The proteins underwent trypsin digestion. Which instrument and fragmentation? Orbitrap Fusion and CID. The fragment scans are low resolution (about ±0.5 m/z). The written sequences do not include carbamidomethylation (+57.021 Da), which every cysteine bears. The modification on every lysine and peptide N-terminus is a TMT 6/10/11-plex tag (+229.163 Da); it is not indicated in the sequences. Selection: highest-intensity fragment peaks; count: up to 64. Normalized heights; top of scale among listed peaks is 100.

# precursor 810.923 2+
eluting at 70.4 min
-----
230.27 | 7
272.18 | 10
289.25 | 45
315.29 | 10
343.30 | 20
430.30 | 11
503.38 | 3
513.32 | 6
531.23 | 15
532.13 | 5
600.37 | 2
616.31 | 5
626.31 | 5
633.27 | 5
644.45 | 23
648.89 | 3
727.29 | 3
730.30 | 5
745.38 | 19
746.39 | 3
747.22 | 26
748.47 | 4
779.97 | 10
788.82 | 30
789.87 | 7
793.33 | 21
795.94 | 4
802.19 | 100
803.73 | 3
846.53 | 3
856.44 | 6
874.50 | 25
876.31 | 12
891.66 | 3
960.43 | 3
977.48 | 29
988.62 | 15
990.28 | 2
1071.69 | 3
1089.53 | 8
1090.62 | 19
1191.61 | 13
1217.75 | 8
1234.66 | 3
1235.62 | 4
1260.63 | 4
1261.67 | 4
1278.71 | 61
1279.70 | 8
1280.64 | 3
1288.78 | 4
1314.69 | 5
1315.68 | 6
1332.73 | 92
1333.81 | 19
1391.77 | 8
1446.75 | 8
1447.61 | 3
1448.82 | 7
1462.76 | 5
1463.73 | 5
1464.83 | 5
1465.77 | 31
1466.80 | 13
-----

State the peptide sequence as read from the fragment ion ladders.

The precursor sits at m/z 810.923 with charge 2+, so the neutral mass is 1619.831 Da.

y series, C-terminal residue first, counted from water plus a proton (19.018):
y2 289.25: +270.23 = a gap (could be N + R, in either order)
y 633.27: +344.02 = a gap of unknown composition
y 747.22: +113.95 = N
y 876.31: +129.09 = E
y 977.48: +101.17 = T
y 1090.62: +113.14 = L/I
y 1191.61: +100.99 = T
y 1278.71: +87.10 = S
Remaining mass between the last y ion and MH+: 342.13 = L/I with the terminal +229.16

With a proton (1.007) as the starting point, the b ladder from the N-terminus reads:
b1 343.30: +342.29 = L/I with the terminal +229.16
b2 430.30: +87.00 = S
b3 531.23: +100.93 = T
b4 644.45: +113.22 = L/I
b5 745.38: +100.93 = T
b6 874.50: +129.12 = E
b7 988.62: +114.12 = N
b8 1089.53: +100.91 = T
b9 1217.75: +128.22 = Q
b10 1332.73: +114.98 = D
b11 1446.75: +114.02 = N
Gap from the last b ion to MH+ - H2O: 156.08 = R

The matching peptide is ISTLTENTQDNR; 1619.832 Da is its calculated mass. Caveat: nothing in these steps tells L from I.

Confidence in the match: very high, 99%
Peak assignments: p-H2O++ at 802.19 | b10 at 1332.73 | y11 at 1278.71 | y2 at 289.25 | y8 at 977.48 | y6 at 747.22 | b6 at 874.50 | b4 at 644.45 | b1 at 343.30 | y9 at 1090.62 | b10 13C at 1333.81 | b5 at 745.38 | b7 at 988.62 | b3 at 531.23 | y10 at 1191.61 | y7 at 876.31 | b2 at 430.30 | a1 at 315.29 | y2-NH3 at 272.18 | b9 at 1217.75 | b11 at 1446.75 | y11 13C at 1279.70 | b8 at 1089.53 | b10-NH3 at 1315.68 | b3-H2O at 513.32 | y5-NH3 at 616.31 | b3 13C at 532.13 | b4-H2O at 626.31 | y5 at 633.27 | y6-NH3 at 730.30 | b10-H2O at 1314.69 | y11-H2O at 1260.63 | b11 13C at 1447.61 | a3 at 503.38 | y8-NH3 at 960.43 | a6 at 846.53 | b8-H2O at 1071.69 | b5 13C at 746.39